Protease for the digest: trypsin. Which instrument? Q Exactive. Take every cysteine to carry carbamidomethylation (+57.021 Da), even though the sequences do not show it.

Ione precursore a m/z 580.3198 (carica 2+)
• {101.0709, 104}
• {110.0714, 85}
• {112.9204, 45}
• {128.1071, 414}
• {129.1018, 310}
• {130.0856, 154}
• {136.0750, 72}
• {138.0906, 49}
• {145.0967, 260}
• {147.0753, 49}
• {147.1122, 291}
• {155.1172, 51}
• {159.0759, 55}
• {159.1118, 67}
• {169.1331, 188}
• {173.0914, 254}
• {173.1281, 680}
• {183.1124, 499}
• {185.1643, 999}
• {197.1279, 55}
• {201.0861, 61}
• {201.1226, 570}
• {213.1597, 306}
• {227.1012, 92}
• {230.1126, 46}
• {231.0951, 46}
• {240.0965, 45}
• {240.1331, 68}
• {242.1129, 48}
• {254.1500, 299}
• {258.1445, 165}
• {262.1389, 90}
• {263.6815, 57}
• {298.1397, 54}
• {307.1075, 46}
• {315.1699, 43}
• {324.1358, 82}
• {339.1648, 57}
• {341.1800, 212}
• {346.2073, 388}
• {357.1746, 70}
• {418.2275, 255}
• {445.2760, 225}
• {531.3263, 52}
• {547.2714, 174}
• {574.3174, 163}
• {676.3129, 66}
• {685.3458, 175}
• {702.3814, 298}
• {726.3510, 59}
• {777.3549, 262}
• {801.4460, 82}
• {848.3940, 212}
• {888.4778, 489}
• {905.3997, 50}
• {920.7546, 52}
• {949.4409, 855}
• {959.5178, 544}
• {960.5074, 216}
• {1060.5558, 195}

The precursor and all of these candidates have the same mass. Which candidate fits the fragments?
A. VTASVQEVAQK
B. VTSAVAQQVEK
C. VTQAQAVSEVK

VTASVQEVAQK, option A.

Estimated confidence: 99%
Matched peaks:
101.0709,imm. Q
129.1018,y1-H2O
130.0856,y1-NH3
145.0967,internal-TA-CO
147.1122,y1
159.0759,internal-AS
173.0914,internal-TA
173.1281,a2
183.1124,b2-H2O
201.1226,b2
254.1500,b3-H2O
258.1445,y2-NH3
339.1648,internal-VQE-H2O
341.1800,b4-H2O
346.2073,y3
357.1746,internal-VQE
445.2760,y4
574.3174,y5
685.3458,y6-NH3
702.3814,y6
801.4460,y7
888.4778,y8
959.5178,y9
1060.5558,y10